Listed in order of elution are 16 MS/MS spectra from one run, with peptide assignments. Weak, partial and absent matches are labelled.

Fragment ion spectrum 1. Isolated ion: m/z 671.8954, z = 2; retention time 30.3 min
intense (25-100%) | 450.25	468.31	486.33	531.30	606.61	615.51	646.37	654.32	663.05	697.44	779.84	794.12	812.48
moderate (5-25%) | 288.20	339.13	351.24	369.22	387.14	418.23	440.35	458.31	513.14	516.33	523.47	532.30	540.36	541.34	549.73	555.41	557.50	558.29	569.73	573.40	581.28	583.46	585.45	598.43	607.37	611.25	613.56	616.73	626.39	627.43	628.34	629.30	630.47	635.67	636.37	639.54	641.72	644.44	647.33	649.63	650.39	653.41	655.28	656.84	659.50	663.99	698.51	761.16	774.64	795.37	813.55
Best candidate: RLKAIN[+0.9840]DTAARL
Posterior probability: 70%
Interpreted peaks:
p-H2O^2 663.05
b7 812.48
y5 531.30
b6 697.44
y6 646.37
y6-NH3 629.30
b7 iso1 813.55
y6-H2O 628.34
y2 288.20
y5 iso1 532.30
b7-NH3 795.37
b6 iso1 698.51
y6 iso1 647.33

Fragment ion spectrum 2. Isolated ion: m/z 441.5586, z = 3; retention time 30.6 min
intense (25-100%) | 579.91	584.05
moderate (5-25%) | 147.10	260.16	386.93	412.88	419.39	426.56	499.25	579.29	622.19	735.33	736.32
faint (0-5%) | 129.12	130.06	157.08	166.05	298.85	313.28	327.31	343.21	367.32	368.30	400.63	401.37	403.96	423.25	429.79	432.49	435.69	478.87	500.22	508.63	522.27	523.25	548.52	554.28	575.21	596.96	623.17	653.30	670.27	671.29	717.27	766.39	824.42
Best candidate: GVARDPGFRSNF
Posterior probability: 99%
Theoretical neutral mass: 1321.6527 Da; Share of listed intensity explained: 54%; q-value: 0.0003; From protein: N-acetylmuramoyl-L-alanine amidase (PGLYRP2, Q96PD5); Specificity: one end was not made by the enzyme
Interpreted peaks:
y10^2 584.05
b11^2 579.29
y7^2 412.88
b5 499.25
b7^2 327.31
b2 157.08
y4 523.25
y5 670.27
b8^2 400.63
y9^2 548.52
p-H2O^3 435.69
a2 129.12
b9^2 478.87
y1 166.05
b5 iso1 500.22
y5 iso1 671.29

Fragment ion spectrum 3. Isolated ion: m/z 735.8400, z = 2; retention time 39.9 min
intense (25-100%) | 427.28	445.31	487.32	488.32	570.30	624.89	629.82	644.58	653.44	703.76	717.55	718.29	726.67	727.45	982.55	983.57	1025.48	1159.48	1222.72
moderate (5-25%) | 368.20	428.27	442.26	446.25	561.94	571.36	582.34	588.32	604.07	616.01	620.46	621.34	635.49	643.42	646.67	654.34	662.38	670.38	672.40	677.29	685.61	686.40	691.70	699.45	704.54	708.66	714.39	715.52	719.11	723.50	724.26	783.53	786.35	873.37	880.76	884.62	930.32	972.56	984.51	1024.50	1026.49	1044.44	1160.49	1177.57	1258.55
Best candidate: LVVDNGSGM[+15.9949]C[+57.0215]KAGF
Posterior probability: 99%
Theoretical neutral mass: 1469.6643 Da; Share of listed intensity explained: 32%; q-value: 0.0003; Specificity: one end was not made by the enzyme
Interpreted peaks:
p-H2O^2 726.67
y12^2 629.82
b12^2 624.89
b13^2 653.44
b4 427.28
a6 570.30
y11 1159.48
y10 1044.44
y9 930.32
y7 786.35
a8 714.39
y12 1258.55
y8 873.37
y5 582.34
b11 1177.57

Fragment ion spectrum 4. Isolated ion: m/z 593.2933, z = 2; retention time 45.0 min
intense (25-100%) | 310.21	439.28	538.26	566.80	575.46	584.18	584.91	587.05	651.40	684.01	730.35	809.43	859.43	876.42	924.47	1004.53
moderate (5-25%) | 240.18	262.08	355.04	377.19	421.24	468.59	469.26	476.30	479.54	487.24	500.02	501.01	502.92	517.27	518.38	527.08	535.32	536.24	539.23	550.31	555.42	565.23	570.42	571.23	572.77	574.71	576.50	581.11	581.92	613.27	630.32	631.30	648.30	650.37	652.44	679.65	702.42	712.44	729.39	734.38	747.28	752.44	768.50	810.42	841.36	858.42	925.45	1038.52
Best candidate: FNDGTIVEKY
Posterior probability: 99%
Theoretical neutral mass: 1184.5714 Da; Share of listed intensity explained: 55%; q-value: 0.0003; From protein: Probable serine carboxypeptidase CPVL (CPVL, Q9H3G5); Specificity: one end was not made by the enzyme
Interpreted peaks:
p-H2O^2 584.18
y8 924.47
y3 439.28
y4 538.26
y7 809.43
b9 1004.53
y2 310.21
y5 651.40
b8-NH3 859.43
b8 876.42
b7-NH3 730.35
y8 iso1 925.45
b2 262.08
b6-NH3 631.30
b3 377.19
b7-H2O 729.39
b6 648.30
y3-H2O 421.24
b8-H2O 858.42
b5 535.32
y4 iso1 539.23
y6-H2O 734.38
b6-H2O 630.32
y9 1038.52
y6 752.44
y7 iso1 810.42
y5 iso1 652.44
b5-H2O 517.27

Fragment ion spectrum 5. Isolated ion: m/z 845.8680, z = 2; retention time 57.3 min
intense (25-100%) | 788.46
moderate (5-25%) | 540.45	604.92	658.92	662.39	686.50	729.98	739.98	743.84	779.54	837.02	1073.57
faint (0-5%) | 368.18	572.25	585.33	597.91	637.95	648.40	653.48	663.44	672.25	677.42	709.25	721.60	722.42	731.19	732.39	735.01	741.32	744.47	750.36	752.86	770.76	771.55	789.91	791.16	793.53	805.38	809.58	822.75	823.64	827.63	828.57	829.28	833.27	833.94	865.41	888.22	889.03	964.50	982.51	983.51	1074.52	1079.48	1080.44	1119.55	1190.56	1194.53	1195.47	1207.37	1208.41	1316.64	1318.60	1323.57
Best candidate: DPC[+57.0215]QAHRTLDEYW
Posterior probability: 99%
Theoretical neutral mass: 1689.7206 Da; Share of listed intensity explained: 56%; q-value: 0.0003; From protein: Uromodulin (UMOD, P07911); Specificity: one end was not made by the enzyme
Interpreted peaks:
y12^2 788.46
b12^2 743.84
b11^2 662.39
p-H2O^2 837.02
y11^2 739.98
b9 1079.48
y7 982.51
b10 1194.53
y8 1119.55
y9 1190.56
b9 iso1 1080.44
y7 iso1 983.51
b10 iso1 1195.47

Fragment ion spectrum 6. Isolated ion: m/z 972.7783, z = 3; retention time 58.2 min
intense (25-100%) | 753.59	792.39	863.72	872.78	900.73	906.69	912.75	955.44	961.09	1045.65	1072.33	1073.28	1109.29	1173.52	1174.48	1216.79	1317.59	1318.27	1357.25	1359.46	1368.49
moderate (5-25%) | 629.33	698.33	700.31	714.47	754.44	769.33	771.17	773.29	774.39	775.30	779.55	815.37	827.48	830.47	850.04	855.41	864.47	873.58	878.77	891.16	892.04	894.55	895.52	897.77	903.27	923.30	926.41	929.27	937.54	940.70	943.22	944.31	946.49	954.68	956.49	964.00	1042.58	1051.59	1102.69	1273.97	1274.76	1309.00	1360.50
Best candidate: WKVDNALQSGNSQESVTEQDSKDSTY
Posterior probability: 99%
Theoretical neutral mass: 2915.3057 Da; Share of listed intensity explained: 40%; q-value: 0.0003; Specificity: one end was not made by the enzyme
Interpreted peaks:
y9 1072.33
b8 955.44
b16^2 872.78
y10 1173.52
b25^2 1368.49
b20^2 1109.29
b22^2 1216.79
b24^2 1317.59
y9 iso1 1073.28
y10 iso1 1174.48
y19^2 1045.65
b7 827.48
y7 815.37
b14^2 779.55
b9 or b19-H2O^2 1042.58
b23^2 1273.97
y6 700.31
b8 iso1 956.49
b19^2 1051.59

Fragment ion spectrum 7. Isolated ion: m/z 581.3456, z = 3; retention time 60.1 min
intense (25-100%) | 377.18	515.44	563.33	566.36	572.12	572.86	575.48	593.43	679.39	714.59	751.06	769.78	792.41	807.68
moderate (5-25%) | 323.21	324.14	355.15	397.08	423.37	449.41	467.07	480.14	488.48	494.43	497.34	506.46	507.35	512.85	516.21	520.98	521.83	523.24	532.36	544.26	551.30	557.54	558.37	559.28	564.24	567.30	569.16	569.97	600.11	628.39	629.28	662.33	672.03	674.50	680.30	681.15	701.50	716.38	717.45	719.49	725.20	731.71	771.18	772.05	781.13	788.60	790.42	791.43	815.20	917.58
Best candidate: KLSVEAPPKILVERY
Posterior probability: 98%
Theoretical neutral mass: 1741.0138 Da; Share of listed intensity explained: 32%; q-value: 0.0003; From protein: IST1 homolog (IST1, P53990); Specificity: one end was not made by the enzyme
Interpreted peaks:
y14^2 807.68
y13^2 751.06
y10^2 593.43
y5 679.39
y4 566.36
y6 792.41
p-H2O^3 575.48
b6 628.39
y3 or b9-H2O^2 467.07
b14^2 781.13
y4 iso1 567.30
b10^2 532.36
b6 iso1 629.28
y5 iso1 680.30

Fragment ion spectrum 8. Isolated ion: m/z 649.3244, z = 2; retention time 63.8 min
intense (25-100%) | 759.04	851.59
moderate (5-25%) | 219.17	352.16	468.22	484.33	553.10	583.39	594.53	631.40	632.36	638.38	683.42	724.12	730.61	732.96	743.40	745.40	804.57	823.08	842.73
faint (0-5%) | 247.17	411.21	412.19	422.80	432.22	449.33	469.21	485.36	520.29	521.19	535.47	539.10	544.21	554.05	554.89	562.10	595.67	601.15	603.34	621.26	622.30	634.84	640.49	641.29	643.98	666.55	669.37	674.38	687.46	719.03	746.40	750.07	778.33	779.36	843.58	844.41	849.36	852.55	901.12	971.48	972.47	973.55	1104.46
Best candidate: SAPAPEPQAPGLY
Posterior probability: 85%
Theoretical neutral mass: 1296.6350 Da; Share of listed intensity explained: 15%; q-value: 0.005; Specificity: one end was not made by the enzyme
Interpreted peaks:
b6 553.10
b7-H2O 632.36
y6-NH3 631.40
y3 352.16
y7 745.40
y9 971.48
y5 520.29
y4 449.33
b8 778.33
b6 iso1 554.05
y9 iso1 972.47
y7 iso1 746.40
b9 849.36

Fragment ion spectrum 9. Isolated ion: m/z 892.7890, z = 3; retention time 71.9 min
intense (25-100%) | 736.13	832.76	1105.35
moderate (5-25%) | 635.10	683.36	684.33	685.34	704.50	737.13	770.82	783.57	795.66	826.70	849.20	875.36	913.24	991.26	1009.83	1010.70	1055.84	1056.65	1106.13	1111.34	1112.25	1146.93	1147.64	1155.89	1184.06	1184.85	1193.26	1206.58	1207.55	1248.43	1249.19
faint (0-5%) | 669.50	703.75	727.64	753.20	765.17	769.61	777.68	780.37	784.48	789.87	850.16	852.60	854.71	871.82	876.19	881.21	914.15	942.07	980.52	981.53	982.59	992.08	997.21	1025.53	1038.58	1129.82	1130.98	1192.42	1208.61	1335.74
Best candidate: PRHRQGPVNLLSDPEQGVEVTGQY
Posterior probability: 99%
Theoretical neutral mass: 2675.3416 Da; Share of listed intensity explained: 54%; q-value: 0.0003; From protein: Inter-alpha-trypsin inhibitor heavy chain H4 (ITIH4, Q14624); Specificity: one end was not made by the enzyme
Interpreted peaks:
b13^2 736.13
b23^3 832.76
b20^2 1105.35
y11 1206.58
b19^2 1055.84
b18^2 991.26
b21-H2O^2 1146.93
b23^2 1248.43
y11 iso1 1207.55
b15^2 849.20
b11^2 635.10
b10 or b21^2 1155.89
y7 795.66
b16^2 913.24
y9 980.52
y8 852.60

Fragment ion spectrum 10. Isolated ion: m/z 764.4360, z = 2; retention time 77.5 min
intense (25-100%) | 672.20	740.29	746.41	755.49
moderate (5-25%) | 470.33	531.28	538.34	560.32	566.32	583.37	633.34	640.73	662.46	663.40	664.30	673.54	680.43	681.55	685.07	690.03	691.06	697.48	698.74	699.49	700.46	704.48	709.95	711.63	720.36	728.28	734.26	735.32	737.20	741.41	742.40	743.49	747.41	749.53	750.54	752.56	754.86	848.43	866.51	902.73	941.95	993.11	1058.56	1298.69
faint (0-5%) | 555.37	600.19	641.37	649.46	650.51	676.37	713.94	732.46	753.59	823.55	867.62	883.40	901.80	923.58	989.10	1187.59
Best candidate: VLKEPISVSSEQVL
Posterior probability: 90%
Theoretical neutral mass: 1526.8556 Da; Share of listed intensity explained: 18%; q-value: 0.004; From protein: Carbonic anhydrase 2 (CA2, P00918); Specificity: one end was not made by the enzyme
Interpreted peaks:
p-H2O^2 755.49
b8 866.51
y6 or b6-H2O 662.46
b6 680.43
y8 848.43
b7-H2O 749.53
y7-H2O 743.49
y12-NH3 1298.69
y10 1058.56
b8 iso1 867.62
y11 1187.59

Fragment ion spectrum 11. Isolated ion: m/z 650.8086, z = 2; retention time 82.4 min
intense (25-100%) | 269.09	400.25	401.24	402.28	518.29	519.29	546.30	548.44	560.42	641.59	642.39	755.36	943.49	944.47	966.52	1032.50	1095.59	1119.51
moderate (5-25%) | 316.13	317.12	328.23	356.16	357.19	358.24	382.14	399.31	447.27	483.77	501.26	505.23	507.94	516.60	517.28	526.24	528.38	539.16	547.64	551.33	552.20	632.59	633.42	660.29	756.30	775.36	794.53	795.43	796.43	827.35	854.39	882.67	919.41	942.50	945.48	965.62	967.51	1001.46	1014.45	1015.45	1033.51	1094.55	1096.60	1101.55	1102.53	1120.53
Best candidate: ISVM[+15.9949]VNN[+0.9840]GSLSY
Posterior probability: 99%
Theoretical neutral mass: 1299.6017 Da; Share of listed intensity explained: 37%; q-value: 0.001; From protein: Vesicular integral-membrane protein VIP36 (LMAN2, Q12907)
Interpreted peaks:
p-H2O^2 641.59
b10 1032.50
y7 755.36
b5 546.30
y2 269.09
b11 1119.51
a5 518.29
y8 854.39
b4 447.27
b10 iso1 1033.51
b10-NH3 1015.45
b9 919.41
b10-H2O 1014.45
b11-H2O 1101.55
b7 775.36
b5-H2O 528.38
y7 iso1 756.30
y3 382.14
y5 526.24
b11 iso1 1120.53
b6 660.29
y9 1001.46

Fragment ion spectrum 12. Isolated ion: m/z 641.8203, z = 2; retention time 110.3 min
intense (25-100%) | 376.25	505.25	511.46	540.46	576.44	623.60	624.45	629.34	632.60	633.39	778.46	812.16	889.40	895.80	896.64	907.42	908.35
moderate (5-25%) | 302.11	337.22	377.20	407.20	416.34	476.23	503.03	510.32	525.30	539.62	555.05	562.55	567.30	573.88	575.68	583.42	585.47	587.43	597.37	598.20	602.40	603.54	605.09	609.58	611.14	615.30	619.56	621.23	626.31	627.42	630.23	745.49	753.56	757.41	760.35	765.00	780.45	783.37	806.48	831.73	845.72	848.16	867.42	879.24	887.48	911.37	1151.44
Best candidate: TVGGTSFQEPFL
Posterior probability: 99%
Theoretical neutral mass: 1281.6241 Da; Share of listed intensity explained: 35%; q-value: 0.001; From protein: Tripeptidyl-peptidase 1 (TPP1, O14773); Specificity: one end was not made by the enzyme
Interpreted peaks:
y5 633.39
b9 907.42
p-H2O^2 632.60
y3 376.25
b8 778.46
y4 505.25
b9 iso1 908.35
b9-H2O 889.40
y7 867.42
b8-H2O 760.35
y6 780.45
b5 416.34
y5-H2O 615.30
y3 iso1 377.20

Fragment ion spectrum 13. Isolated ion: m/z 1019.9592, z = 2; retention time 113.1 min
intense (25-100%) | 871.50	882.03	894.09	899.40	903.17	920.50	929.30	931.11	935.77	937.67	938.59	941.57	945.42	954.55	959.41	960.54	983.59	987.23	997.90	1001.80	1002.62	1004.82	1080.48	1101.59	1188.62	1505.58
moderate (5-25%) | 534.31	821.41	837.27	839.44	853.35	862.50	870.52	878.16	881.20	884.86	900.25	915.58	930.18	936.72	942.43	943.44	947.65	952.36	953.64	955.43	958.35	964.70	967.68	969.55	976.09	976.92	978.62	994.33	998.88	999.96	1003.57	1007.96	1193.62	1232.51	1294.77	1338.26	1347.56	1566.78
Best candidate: NQETPM[+15.9949]EIC[+57.0215]LN[+0.9840]GTPALAY
Posterior probability: 90%
Theoretical neutral mass: 2037.9023 Da; Share of listed intensity explained: 22%; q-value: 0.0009; From protein: 5'-3' exonuclease PLD3 (PLD3, Q8IV08)
Interpreted peaks:
b8 959.41
y10 1080.48
y9 920.50
b13 1505.58
b8 iso1 960.54
y11 1193.62
b10 1232.51
b11 1347.56
y5 534.31
y14 1566.78

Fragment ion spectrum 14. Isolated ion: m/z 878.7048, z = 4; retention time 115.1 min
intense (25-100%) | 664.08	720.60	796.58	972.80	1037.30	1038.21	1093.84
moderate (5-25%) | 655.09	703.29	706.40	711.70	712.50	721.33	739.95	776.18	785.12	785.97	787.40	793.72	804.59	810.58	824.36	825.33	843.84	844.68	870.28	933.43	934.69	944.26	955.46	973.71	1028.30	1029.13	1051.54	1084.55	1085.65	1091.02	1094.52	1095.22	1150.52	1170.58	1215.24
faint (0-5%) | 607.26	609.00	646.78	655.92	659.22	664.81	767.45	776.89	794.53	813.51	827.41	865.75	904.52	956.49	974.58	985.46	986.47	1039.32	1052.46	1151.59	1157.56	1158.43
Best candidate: NQELRADGTVNQIEGEATPVN[+0.9840]LTEPAKLEVKF
Posterior probability: 70%
Interpreted peaks:
y19^2 1037.30
y18^2 972.80
y20^2 1093.84
b12^2 664.08
b13^2 720.60
b14^2 785.12
b10 1084.55
y14^2 793.72
y17^2 944.26
b10 iso1 1085.65
b7 827.41
b9 985.46

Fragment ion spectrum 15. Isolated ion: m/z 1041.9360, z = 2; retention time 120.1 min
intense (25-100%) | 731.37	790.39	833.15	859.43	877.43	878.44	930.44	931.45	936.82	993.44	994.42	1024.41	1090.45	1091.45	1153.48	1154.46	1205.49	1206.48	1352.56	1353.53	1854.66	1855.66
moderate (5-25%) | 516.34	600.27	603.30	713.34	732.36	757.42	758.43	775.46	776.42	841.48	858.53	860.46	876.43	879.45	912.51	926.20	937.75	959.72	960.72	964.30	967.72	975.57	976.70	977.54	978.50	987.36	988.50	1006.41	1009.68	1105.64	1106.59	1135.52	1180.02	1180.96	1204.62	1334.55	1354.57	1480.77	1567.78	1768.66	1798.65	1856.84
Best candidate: SVVC[+57.0215]DGIFDC[+57.0215]PN[+0.9840]GTDESPL
Posterior probability: 80%
Interpreted peaks:
y12 1352.56
y12 iso1 1353.53
y9 930.44
y10 1090.45
b9 993.44
b7 731.37
y11 1205.49
b10 1153.48
y10 iso1 1091.45
y11 iso1 1206.48
y9 iso1 931.45
b9 iso1 994.42
b10 iso1 1154.46
b17 1854.66
b8 878.44
b7-H2O 713.34
y9-H2O 912.51
b7 iso1 732.36
b8 iso1 879.45
y12-H2O 1334.55
b6-H2O 600.27
b10-H2O 1135.52

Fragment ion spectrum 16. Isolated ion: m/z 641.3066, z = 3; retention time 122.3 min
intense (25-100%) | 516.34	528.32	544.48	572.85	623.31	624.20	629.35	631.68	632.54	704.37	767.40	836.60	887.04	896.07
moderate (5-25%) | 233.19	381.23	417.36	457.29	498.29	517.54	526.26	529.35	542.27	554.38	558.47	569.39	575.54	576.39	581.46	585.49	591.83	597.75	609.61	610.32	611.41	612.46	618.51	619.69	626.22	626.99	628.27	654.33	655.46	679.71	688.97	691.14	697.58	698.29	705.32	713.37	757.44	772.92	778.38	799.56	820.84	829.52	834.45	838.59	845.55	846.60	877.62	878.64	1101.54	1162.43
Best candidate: VFPLAPC[+57.0215]C[+57.0215]GDTPSSTVTL
Posterior probability: 60%
Interpreted peaks:
b16-H2O^2 836.60
b5 528.32
b7-H2O 767.40
b17^2 896.07
y7 704.37
b17-H2O^2 887.04
y2 233.19
b16^2 845.55
b5 iso1 529.35
b4 457.29
y7 iso1 705.32

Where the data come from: Sample origin: Homo sapiens. Recorded for this sample: method: Orbitrap Fusion Lumos, chymotrypsin digest, CID. The protease here was chymotrypsin. Spectra were acquired by CID fragmentation. Fragment m/z values are accurate only to about 0.5.